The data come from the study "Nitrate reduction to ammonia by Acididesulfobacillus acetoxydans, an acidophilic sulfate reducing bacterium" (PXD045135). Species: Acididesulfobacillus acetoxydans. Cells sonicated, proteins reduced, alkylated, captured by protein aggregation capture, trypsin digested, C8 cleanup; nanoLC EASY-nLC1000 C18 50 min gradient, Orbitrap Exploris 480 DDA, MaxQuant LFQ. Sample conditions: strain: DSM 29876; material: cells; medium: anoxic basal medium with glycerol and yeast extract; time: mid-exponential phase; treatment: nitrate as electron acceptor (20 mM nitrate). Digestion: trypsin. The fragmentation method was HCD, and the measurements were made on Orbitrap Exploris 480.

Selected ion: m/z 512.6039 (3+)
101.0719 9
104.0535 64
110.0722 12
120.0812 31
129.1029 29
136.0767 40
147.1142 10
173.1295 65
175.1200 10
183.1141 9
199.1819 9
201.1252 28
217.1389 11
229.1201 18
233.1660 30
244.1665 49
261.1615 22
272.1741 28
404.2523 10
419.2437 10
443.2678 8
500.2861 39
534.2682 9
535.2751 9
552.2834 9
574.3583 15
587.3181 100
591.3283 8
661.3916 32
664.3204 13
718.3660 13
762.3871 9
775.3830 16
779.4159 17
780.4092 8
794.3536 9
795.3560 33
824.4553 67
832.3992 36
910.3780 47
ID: LFVSSGLGGMSGAQPK
Chance of being right: 99%
Formula: C67H110N18O21S | Bonds covered: 9 of 15 | From protein: Urocanate hydratase (hutU, A0A8S0W209) | Position in protein: 252-267 | Species: Acididesulfobacillus acetoxydans | Precursor neutral mass: 1534.790 Da
Assignments:
101.0719 9 immonium Q
104.0535 64 immonium M
110.0722 12 ?
120.0812 31 immonium F
129.1029 29 y1-H2O+
136.0767 40 ?
147.1142 10 y1+
173.1295 65 ?
175.1200 10 ?
183.1141 9 ?
199.1819 9 ?
201.1252 28 ?
217.1389 11 ?
229.1201 18 ?
233.1660 30 a2+
244.1665 49 y2+
261.1615 22 b2+
272.1741 28 ?
404.2523 10 ?
419.2437 10 ?
443.2678 8 y4+
500.2861 39 y5+
534.2682 9 ?
535.2751 9 ?
552.2834 9 ?
574.3583 15 ?
587.3181 100 y6+
591.3283 8 ?
661.3916 32 ?
664.3204 13 ?
718.3660 13 y7+
762.3871 9 ?
775.3830 16 y8+
779.4159 17 ?
780.4092 8 ?
794.3536 9 ?
795.3560 33 ?
824.4553 67 ?
832.3992 36 y9+
910.3780 47 ?
Further peaks fit a co-eluting peptide: SLYSAVSGLK (2+), giving 201.1252 (b2+), 404.2523 (y4+), 574.3583 (y6+), 661.3916 (y7+), 824.4553 (y8+)